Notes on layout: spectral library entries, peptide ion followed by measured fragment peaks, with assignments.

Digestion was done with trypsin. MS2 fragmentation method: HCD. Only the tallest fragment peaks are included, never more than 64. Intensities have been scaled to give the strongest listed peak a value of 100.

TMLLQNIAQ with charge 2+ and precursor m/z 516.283
mz = 101.07 y = 21 assignment = imm. Q
mz = 102.05 y = 4
mz = 104.05 y = 6 assignment = imm. M
mz = 110.07 y = 27
mz = 115.09 y = 6
mz = 120.08 y = 19
mz = 129.07 y = 4 assignment = y1-H2O
mz = 129.10 y = 12
mz = 130.05 y = 72 assignment = y1-NH3
mz = 130.09 y = 6
mz = 136.08 y = 11
mz = 143.08 y = 3
mz = 143.12 y = 5
mz = 147.08 y = 100 assignment = y1
mz = 147.11 y = 6
mz = 157.10 y = 27
mz = 157.13 y = 8
mz = 159.09 y = 4
mz = 166.09 y = 6
mz = 173.13 y = 4
mz = 175.12 y = 14
mz = 183.11 y = 4
mz = 184.06 y = 5
mz = 185.17 y = 4
mz = 187.11 y = 7
mz = 187.14 y = 3
mz = 199.18 y = 8 assignment = int LL-CO
mz = 200.14 y = 8 assignment = int NI-CO
mz = 201.09 y = 14 assignment = y2-NH3
mz = 201.12 y = 5
mz = 205.10 y = 39 assignment = a2
mz = 215.10 y = 3
mz = 215.14 y = 3
mz = 217.14 y = 4 assignment = int ML-CO
mz = 218.11 y = 38 assignment = y2
mz = 225.10 y = 5
mz = 226.08 y = 4
mz = 227.18 y = 5 assignment = int LL
mz = 227.27 y = 9
mz = 228.13 y = 8 assignment = int NI
mz = 233.10 y = 38 assignment = b2
mz = 242.15 y = 11 assignment = int LQ
mz = 243.11 y = 12 assignment = int QN
mz = 245.13 y = 3 assignment = int ML
mz = 299.17 y = 5 assignment = int NIA
mz = 311.17 y = 5
mz = 328.17 y = 4 assignment = b3-H2O
mz = 339.17 y = 5
mz = 346.18 y = 31 assignment = b3
mz = 355.23 y = 4 assignment = int LLQ
mz = 356.19 y = 16 assignment = int LQN
mz = 424.26 y = 4
mz = 459.26 y = 9 assignment = b4
mz = 469.28 y = 9 assignment = int LLQN
mz = 482.31 y = 3
mz = 556.28 y = 3
mz = 582.36 y = 4
mz = 587.32 y = 6 assignment = b5
mz = 684.34 y = 7 assignment = b6-NH3
mz = 701.37 y = 11 assignment = b6
mz = 756.34 y = 7
mz = 776.34 y = 4
mz = 814.45 y = 4 assignment = b7
mz = 889.43 y = 4
Conf.: near certain

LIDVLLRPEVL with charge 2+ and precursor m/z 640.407
mz = 101.07 y = 6
mz = 102.06 y = 5 assignment = imm. E
mz = 110.07 y = 19
mz = 115.09 y = 7
mz = 120.08 y = 23
mz = 129.10 y = 10
mz = 130.09 y = 4
mz = 132.10 y = 3 assignment = y1
mz = 136.08 y = 13
mz = 143.08 y = 5
mz = 143.12 y = 12
mz = 147.11 y = 4
mz = 156.08 y = 14
mz = 157.13 y = 5
mz = 159.09 y = 3
mz = 164.09 y = 4
mz = 169.13 y = 4
mz = 171.11 y = 23
mz = 175.12 y = 7
mz = 185.17 y = 5
mz = 187.11 y = 7 assignment = int DV-CO
mz = 197.13 y = 8
mz = 199.11 y = 4 assignment = int PE-CO
mz = 199.18 y = 67 assignment = a2
mz = 201.12 y = 5 assignment = int ID-CO
mz = 214.12 y = 9
mz = 215.10 y = 4 assignment = int DV
mz = 215.14 y = 5
mz = 227.10 y = 8 assignment = int PE
mz = 227.18 y = 23 assignment = b2
mz = 227.28 y = 13
mz = 229.12 y = 5 assignment = int ID
mz = 242.15 y = 20
mz = 267.11 y = 6
mz = 285.12 y = 4
mz = 285.19 y = 4
mz = 313.19 y = 8
mz = 326.17 y = 5 assignment = int PEV
mz = 327.20 y = 3
mz = 328.19 y = 7 assignment = int IDV
mz = 342.20 y = 27 assignment = b3
mz = 355.23 y = 4
mz = 398.20 y = 6
mz = 413.28 y = 6 assignment = a4
mz = 438.27 y = 4
mz = 441.27 y = 7 assignment = b4
mz = 456.28 y = 4
mz = 457.26 y = 9 assignment = y4
mz = 511.29 y = 4
mz = 597.37 y = 5
mz = 613.37 y = 17 assignment = y5
mz = 725.42 y = 3
mz = 726.45 y = 31 assignment = y6
mz = 823.46 y = 6
mz = 823.56 y = 5
mz = 839.54 y = 40 assignment = y7
mz = 853.48 y = 9
mz = 922.54 y = 4
mz = 938.60 y = 23 assignment = y8
mz = 940.55 y = 4
mz = 966.57 y = 4
mz = 1049.64 y = 7 assignment = b9
mz = 1053.63 y = 100 assignment = y9
mz = 1166.72 y = 8 assignment = y10
Conf.: near certain

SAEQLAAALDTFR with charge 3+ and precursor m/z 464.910
mz = 101.07 y = 8 assignment = imm. Q
mz = 102.06 y = 6 assignment = imm. E
mz = 104.05 y = 5
mz = 110.07 y = 9
mz = 115.09 y = 11 assignment = int AA-CO
mz = 120.08 y = 32 assignment = imm. F
mz = 129.07 y = 10
mz = 130.07 y = 4
mz = 131.08 y = 32 assignment = a2
mz = 136.08 y = 8
mz = 143.08 y = 8 assignment = int AA
mz = 147.08 y = 5
mz = 150.06 y = 6
mz = 157.13 y = 16 assignment = int LA-CO
mz = 158.09 y = 7 assignment = y1-NH3
mz = 159.08 y = 18 assignment = b2
mz = 159.09 y = 8
mz = 166.09 y = 4
mz = 175.12 y = 32 assignment = y1
mz = 185.13 y = 8 assignment = int LA
mz = 196.14 y = 35
mz = 197.13 y = 6
mz = 212.10 y = 5
mz = 214.16 y = 5
mz = 224.14 y = 8
mz = 227.27 y = 6
mz = 229.12 y = 7 assignment = int LD
mz = 240.10 y = 15 assignment = int EQ-H2O
mz = 258.11 y = 19 assignment = int EQ
mz = 288.12 y = 11 assignment = b3
mz = 300.65 y = 5
mz = 305.14 y = 5
mz = 305.16 y = 7 assignment = y2-NH3
mz = 322.19 y = 9 assignment = y2
mz = 326.18 y = 5 assignment = y5^2
mz = 329.15 y = 6 assignment = int AEQ
mz = 353.18 y = 11 assignment = y6-NH3^2
mz = 367.20 y = 4
mz = 379.21 y = 5
mz = 383.19 y = 5
mz = 398.17 y = 5 assignment = b4-H2O
mz = 405.22 y = 6 assignment = y3-H2O
mz = 416.18 y = 22 assignment = b4
mz = 423.24 y = 60 assignment = y3
mz = 456.24 y = 8
mz = 484.24 y = 4
mz = 511.25 y = 6 assignment = b5-H2O
mz = 512.24 y = 5 assignment = b5-NH3
mz = 520.25 y = 13 assignment = y4-H2O
mz = 521.24 y = 6 assignment = y4-NH3
mz = 529.26 y = 18 assignment = b5
mz = 538.26 y = 100 assignment = y4
mz = 577.31 y = 7
mz = 582.29 y = 6 assignment = b6-H2O
mz = 600.30 y = 12 assignment = b6
mz = 633.34 y = 5 assignment = y5-H2O
mz = 651.35 y = 53 assignment = y5
mz = 671.34 y = 9 assignment = b7
mz = 688.35 y = 9
mz = 706.36 y = 26
mz = 722.38 y = 35 assignment = y6
mz = 793.42 y = 39 assignment = y7
mz = 864.46 y = 13 assignment = y8
mz = 977.55 y = 6 assignment = y9
Conf.: near certain